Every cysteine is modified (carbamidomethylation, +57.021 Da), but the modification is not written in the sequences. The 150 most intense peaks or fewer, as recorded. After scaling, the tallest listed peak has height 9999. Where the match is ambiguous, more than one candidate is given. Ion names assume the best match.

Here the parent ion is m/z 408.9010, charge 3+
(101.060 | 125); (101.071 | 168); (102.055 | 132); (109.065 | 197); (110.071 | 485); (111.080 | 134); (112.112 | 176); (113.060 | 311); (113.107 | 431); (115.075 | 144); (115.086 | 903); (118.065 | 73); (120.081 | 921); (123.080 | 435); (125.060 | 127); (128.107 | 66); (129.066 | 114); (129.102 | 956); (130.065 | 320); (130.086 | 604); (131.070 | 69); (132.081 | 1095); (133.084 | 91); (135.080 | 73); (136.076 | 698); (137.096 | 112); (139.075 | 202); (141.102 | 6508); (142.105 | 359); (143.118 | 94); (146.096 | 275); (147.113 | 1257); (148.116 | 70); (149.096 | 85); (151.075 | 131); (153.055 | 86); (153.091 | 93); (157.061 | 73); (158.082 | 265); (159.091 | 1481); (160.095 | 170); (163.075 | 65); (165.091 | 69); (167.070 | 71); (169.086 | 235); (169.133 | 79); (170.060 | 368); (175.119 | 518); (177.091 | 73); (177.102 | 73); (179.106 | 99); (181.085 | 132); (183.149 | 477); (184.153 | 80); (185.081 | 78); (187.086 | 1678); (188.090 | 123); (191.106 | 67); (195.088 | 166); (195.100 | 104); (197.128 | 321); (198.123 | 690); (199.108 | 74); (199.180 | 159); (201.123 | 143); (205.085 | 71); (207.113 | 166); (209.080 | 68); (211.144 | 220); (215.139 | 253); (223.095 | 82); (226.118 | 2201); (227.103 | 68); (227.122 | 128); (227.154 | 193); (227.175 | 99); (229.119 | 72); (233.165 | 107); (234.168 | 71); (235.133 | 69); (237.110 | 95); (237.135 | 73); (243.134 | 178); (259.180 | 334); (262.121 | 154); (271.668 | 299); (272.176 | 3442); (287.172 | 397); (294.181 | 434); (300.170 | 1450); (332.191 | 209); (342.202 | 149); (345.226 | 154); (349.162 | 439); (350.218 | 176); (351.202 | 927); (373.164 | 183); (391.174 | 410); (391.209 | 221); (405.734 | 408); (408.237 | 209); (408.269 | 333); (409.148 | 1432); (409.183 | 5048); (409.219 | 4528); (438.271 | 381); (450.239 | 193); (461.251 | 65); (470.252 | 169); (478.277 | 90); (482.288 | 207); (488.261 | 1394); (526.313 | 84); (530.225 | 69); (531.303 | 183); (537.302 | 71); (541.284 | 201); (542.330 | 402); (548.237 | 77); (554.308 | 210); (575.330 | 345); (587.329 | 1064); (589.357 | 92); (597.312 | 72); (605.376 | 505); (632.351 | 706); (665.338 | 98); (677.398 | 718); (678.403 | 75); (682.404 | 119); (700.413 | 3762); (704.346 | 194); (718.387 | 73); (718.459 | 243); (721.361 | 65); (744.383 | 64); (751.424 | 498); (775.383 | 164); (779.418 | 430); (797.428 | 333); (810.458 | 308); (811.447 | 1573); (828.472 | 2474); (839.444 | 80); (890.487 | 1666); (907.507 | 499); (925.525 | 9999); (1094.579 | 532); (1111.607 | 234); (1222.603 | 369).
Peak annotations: 147.113 -> y1, 294.181 -> y2, 351.202 -> y3, 488.261 -> y4, 587.329 -> y5, 700.413 -> y6, 828.472 -> y7, 925.525 -> y8, 1111.607 -> y9, 300.170 -> b2, 129.102 -> y1-H2O, 130.086 -> y1-NH3, 470.252 -> y4-H2O, 811.447 -> y7-NH3, 1094.579 -> y9-NH3, 272.176 -> a2, 195.088 -> internal HG, 198.123 -> internal PQ-CO, 226.118 -> internal PQ, 237.135 -> internal VH, 350.218 -> internal LVH, 438.271 -> internal PQLV, 478.277 -> internal QLVH, 575.330 -> internal PQLVH, 632.351 -> internal PQLVHG, 101.071 -> imm Q, 110.071 -> imm H, 120.081 -> imm F, 159.091 -> imm W, 148.116 -> y1 M+1, 160.095 -> imm W M+1, 227.122 -> internal PQ M+1
Ranking: {"LWPQLVHGFK": "secure"}
Theoretical neutral mass: 1223.6815 Da | Precursor error: -0.3 ppm | Matched intensity: 47% | Cleavages seen: 9 of 9 | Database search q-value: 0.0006

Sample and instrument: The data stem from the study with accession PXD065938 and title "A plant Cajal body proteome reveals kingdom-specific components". The sample was prepared from Nicotiana benthamiana. Recorded for this sample: material: leaf nuclear fractions and isolated Cajal bodies; extract: fluorescence-activated sorted nuclei and particles, crosslink reversed; method: label-free, Orbitrap Exploris 480, top20 HCD; pooled peak list. Proteolysis was carried out with trypsin. Fragment m/z values are singly charged equivalents where a charge could be assigned, and as recorded otherwise.